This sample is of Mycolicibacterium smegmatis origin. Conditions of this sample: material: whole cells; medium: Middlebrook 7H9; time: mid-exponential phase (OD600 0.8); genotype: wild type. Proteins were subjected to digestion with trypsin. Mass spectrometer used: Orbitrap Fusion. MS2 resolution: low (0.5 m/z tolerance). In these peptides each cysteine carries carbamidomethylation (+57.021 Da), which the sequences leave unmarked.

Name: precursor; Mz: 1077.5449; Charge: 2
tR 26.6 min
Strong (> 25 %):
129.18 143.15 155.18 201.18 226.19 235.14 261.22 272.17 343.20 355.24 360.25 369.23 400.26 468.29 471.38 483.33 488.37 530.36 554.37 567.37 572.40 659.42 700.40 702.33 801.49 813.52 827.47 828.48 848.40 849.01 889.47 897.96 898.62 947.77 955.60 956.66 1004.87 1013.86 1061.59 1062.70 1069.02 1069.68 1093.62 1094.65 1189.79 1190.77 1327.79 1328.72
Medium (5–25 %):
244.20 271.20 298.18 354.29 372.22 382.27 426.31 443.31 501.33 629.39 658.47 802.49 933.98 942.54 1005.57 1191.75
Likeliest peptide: KAAEATGATYEPHPAEAVVNK
Probability: 99%
PTMs: none | Chemical formula: C94H148N26O32 | Monoisotopic mass: 2153.0753 Da | Precursor error: -0.0 ppm | Explained intensity: 45% | Bonds covered: 14 of 20 | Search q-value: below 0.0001 | Species: Mycolicibacterium smegmatis | Precursor neutral mass: 2153.075 Da | Order not shown by the fragments: Y10-E11, P12-H13, P14-A15, A17-V18, N20-K21
Fragment matches: 827.47 = y8+, 1061.59 = y10+, 129.18 = y1-H2O+, 261.22 = y2+, 801.49 = b9+, 828.48 = y8+ 13C, 1062.70 = y10+ 13C, 1093.62 = b11+, 360.25 = y3+, 471.38 = b5+, 1013.86 = y20++, 572.40 = b6+, 700.40 = b8+, 1328.72 = b13+ 13C, 1327.79 = b13+, 554.37 = b6-H2O+, 530.36 = y5+, 400.26 = b4+, 897.96 = b18++, 659.42 = y6+, 372.22 = a4+, 244.20 = y2-NH3+, 942.54 = y18++, 802.49 = b9+ 13C, 443.31 = a5+, 382.27 = b4-H2O+, 271.20 = b3+, 629.39 = b7+